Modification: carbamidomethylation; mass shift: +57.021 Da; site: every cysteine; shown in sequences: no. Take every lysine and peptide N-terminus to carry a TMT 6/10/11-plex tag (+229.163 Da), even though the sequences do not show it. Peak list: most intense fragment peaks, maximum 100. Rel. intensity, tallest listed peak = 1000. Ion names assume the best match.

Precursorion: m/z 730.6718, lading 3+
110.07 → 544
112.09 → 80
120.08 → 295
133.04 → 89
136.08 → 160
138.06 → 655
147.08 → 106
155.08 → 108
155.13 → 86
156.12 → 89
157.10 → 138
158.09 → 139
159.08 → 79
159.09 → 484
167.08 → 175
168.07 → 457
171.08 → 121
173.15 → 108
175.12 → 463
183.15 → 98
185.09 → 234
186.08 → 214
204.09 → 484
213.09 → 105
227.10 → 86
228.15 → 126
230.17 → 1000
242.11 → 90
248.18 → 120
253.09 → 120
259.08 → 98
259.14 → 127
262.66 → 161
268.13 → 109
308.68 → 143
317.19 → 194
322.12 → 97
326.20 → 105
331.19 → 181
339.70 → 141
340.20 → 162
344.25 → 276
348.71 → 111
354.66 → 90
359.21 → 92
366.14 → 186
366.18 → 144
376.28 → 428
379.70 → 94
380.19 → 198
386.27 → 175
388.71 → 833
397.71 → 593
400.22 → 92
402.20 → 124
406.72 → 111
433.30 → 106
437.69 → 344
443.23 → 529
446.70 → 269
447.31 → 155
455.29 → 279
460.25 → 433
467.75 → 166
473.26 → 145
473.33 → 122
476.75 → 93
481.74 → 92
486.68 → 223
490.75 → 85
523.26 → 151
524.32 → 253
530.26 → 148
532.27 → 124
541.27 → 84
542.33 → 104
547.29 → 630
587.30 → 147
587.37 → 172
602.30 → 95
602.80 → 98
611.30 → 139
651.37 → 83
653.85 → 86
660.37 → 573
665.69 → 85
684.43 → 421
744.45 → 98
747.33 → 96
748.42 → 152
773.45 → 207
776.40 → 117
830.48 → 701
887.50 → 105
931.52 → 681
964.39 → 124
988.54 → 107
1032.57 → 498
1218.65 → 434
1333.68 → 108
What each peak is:
175.12: y1 +R
460.25: y4 +PST
547.29: y5 +S
660.37: y6 +L
773.45: y7 +L
830.48: y8 +G
931.52: y9 +T
1032.57: y10 +T
1218.65: y11 +W
1333.68: y12 +D
386.27: b1 +R
486.68: b5++
158.09: y1-NH3
259.14: y2-NH3
443.23: y4-NH3
530.26: y5-NH3
455.29: b2-H3PO4
228.15: b2-H3PO4++
437.69: b5-H3PO4++
110.07: H immonium
112.09: R-NH3 immonium
159.09: W immonium
230.17: cleaved tag
Putative IDs:
- RS[Phospho]S[Phospho]HDWTTGLLSPSTR | highly likely, 95%
Modifications: phosphorylation on S2 and phosphorylation on S3; Chemical formula: C84[13C]4H143N26[15N]O34P2; Monoisotopic mass: 2188.9871 Da; Precursor mass error: +3.0 ppm; Source protein: A-kinase anchor protein SPHKAP (Sphkap, Q6NSW3); Residues: 1199-1214

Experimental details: The sample is from Mus musculus.